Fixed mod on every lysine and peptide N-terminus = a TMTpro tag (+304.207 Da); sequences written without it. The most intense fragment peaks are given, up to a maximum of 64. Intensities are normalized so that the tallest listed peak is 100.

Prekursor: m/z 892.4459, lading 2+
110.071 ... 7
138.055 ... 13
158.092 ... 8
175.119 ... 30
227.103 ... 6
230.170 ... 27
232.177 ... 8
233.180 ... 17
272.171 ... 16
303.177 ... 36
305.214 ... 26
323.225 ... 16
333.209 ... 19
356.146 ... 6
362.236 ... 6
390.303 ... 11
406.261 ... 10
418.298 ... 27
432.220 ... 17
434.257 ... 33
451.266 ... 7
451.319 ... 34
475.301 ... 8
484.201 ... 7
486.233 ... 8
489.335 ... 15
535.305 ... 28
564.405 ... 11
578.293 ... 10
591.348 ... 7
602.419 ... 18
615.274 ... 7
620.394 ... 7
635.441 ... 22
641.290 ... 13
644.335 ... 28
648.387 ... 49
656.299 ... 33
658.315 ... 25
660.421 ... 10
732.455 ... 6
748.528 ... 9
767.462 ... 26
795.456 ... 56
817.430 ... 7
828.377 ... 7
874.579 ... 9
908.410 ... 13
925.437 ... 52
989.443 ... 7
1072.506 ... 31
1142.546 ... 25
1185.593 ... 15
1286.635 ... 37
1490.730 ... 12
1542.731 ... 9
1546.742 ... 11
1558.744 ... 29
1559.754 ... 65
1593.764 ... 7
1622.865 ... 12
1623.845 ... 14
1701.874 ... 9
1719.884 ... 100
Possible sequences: {"ETLFPSM(+15.99)PEEQR": "99%"}
Modifications: oxidation on M7
Precursor mass error: -0.6 ppm
Explained intensity: 41%
Bond coverage: 8 of 11
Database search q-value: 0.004
Protein match: Titin (Ttn, A2ASS6)
Protein positions: 4045-4056
Species: Mus musculus
Neutral mass: 1782.877 Da
Residues the ladder does not order: P5-M7, P8-E9
Interpreted peaks: 158.092 y1-17, 175.119 y1, 303.177 y2, 305.214 tag ion, 356.146 internal PEE, 406.261 a1, 432.220 y3, 434.257 b1, 484.201 internal PEEQ, 535.305 b2, 620.394 a3, 641.290 y5-17, 648.387 b3, 658.315 y5, 767.462 a4, 795.456 b4, 925.437 y8-64, 989.443 y8, 1072.506 y9-64, 1185.593 y10-64, 1286.635 y11-64

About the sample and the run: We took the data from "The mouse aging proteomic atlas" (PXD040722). Source species: Mus musculus. Recorded for this sample: strain: C57BL/6J; genotype: wild type; mixed in run: ages 6, 15, 24 and 30 months. Proteolytic enzyme: trypsin. Acquisition was done on Orbitrap Fusion Lumos.